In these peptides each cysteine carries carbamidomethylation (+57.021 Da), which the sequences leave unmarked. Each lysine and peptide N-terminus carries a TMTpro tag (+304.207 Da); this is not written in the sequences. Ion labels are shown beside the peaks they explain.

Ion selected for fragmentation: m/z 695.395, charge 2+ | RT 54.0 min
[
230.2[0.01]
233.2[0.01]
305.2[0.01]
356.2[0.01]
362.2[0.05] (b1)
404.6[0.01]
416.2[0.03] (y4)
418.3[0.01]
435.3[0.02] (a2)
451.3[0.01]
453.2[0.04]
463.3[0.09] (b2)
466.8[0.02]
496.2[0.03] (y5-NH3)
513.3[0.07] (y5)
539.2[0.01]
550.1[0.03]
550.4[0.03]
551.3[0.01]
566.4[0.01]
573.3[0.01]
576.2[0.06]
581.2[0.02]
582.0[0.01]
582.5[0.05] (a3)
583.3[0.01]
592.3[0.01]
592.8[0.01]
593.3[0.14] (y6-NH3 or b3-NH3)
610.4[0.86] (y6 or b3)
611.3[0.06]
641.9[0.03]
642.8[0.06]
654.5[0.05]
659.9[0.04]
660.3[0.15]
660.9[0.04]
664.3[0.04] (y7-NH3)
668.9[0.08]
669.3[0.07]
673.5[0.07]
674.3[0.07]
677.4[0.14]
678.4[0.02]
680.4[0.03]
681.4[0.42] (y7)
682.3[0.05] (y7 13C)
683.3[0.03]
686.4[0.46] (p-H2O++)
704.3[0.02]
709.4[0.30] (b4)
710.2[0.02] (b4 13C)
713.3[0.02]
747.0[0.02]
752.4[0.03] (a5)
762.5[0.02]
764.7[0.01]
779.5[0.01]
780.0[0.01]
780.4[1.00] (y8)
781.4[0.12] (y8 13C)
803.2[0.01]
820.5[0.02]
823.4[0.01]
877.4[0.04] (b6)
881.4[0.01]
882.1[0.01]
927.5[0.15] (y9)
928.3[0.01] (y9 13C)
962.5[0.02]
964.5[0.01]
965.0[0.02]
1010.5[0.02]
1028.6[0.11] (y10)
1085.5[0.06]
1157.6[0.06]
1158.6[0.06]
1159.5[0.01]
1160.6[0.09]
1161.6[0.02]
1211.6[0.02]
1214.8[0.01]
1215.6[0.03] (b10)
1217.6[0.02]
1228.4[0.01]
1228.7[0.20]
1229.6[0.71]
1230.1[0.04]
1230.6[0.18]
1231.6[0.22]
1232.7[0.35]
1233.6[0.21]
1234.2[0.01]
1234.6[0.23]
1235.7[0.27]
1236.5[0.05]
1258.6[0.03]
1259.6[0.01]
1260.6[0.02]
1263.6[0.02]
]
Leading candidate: GTFVAPPPSGR, 0.99
Chemical formula: C57[13C]7H101N15[15N]2O17
Monoisotopic mass: 1388.7737 Da
Intensity explained: 48%
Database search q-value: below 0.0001
Source protein: Putative transcriptional regulator of N-Acetylglucosamine utilization, GntR family (KY5_0695c, A0A291Q2G1)
Neutral mass: 1388.775 Da
Stretches of unproven order: A5-P6, P8-G10

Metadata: The sample was prepared from Streptomyces formicae. The protein sample was treated with trypsin for digestion. The mass spectrometer used was Orbitrap Eclipse, with CID as the fragmentation method. Fragment m/z values are accurate only to about 0.5.